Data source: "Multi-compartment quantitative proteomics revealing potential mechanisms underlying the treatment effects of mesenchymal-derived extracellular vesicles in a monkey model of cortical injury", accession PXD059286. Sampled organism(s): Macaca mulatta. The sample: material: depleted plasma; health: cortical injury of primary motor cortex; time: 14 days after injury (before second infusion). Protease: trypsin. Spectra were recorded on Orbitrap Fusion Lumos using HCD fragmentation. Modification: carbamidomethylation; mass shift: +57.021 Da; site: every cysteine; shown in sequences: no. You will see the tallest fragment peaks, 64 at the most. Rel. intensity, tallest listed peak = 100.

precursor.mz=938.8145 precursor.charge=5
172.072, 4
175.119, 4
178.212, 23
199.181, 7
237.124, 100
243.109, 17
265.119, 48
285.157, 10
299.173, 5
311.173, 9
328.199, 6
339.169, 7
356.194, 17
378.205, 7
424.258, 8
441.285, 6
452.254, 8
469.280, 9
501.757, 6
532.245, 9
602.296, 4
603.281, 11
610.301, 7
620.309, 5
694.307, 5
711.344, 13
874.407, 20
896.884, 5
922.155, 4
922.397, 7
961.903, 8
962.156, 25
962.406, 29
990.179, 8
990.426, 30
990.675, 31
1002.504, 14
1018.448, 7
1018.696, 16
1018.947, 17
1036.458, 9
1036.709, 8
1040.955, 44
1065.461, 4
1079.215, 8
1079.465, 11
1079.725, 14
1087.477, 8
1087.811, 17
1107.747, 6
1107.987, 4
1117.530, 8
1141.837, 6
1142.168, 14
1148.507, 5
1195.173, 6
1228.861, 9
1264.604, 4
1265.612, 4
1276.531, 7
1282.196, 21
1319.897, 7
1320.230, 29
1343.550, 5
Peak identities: 175.119 = y1, 610.301 = y5, 711.344 = y6, 874.407 = y7, 1002.504 = y8, 501.757 = y8²⁺, 1117.530 = y9, 1264.604 = y10, 1040.955 = y17²⁺, 694.307 = y17³⁺, 1148.507 = y19²⁺, 1087.477 = y28³⁺, 1141.837 = y29³⁺, 1195.173 = y30³⁺, 1228.861 = y31³⁺, 1282.196 = y32³⁺, 1319.897 = y33³⁺, 265.119 = b2, 378.205 = b3, 620.309 = b6, 532.245 = b5-NH3, 602.296 = b6-H2O, 603.281 = b6-NH3, 237.124 = a2, 172.072 = internal-GN, 243.109 = internal-GNA, 285.157 = internal-LGN, 299.173 = internal-NAL, 356.194 = internal-LGNA, 1087.811 = y28³⁺ M+1, 1142.168 = y29³⁺ M+1, 1265.612 = y10 M+1, 1320.230 = y33³⁺ M+1
Call: TYLGNALICTCYGGSRGFNCESKPEAEETCFDKYTGNTYR - 0.90
Chemical formula: C199H297N55O69S4 | Monoisotopic mass: 4689.0305 Da | Mass error: +1.2 ppm | Share of listed intensity explained: 59% | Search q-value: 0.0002 | Protein: Fibronectin (FN1, G7N8U7) | Location: 68-107 | Observed mass: 4689.036 Da | Order taken from the database: T1-Y2, G4-A6, G13-E21, S22-K23, P24-C30, G36-Y39